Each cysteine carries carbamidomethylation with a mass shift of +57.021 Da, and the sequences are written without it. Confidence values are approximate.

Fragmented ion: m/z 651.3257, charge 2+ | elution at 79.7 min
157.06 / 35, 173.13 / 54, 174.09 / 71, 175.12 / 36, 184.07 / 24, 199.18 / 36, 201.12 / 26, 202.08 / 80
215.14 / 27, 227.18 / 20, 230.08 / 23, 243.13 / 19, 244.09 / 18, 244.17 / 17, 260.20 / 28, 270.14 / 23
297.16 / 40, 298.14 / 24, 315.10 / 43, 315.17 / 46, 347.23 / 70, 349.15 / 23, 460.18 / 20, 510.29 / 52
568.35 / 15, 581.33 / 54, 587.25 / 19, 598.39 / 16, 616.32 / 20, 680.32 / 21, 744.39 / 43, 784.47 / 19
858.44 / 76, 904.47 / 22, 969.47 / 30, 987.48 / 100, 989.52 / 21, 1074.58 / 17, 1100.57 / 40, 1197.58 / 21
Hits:
1. NSLENYAYSLK [0.99]
Chemical formula: C58H88N14O20 | Precursor mass error: +5.3 ppm | Matched intensity: 68% | Precursor neutral mass: 1300.637 Da
Peak labels: {"260.20": "y2", "347.23": "y3", "510.29": "y4", "581.33": "y5", "744.39": "y6", "858.44": "y7", "987.48": "y8", "1100.57": "y9", "202.08": "b2", "315.17": "b3", "969.47": "y8-H2O", "184.07": "b2-H2O", "297.16": "b3-H2O", "298.14": "b3-NH3", "174.09": "a2", "173.13": "internal SL-CO", "201.12": "internal SL", "215.14": "internal LE-CO", "243.13": "internal LE", "244.09": "internal EN", "349.15": "internal NYA"}

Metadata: Cleaved with trypsin. The experiment used Q Exactive as its mass spectrometer.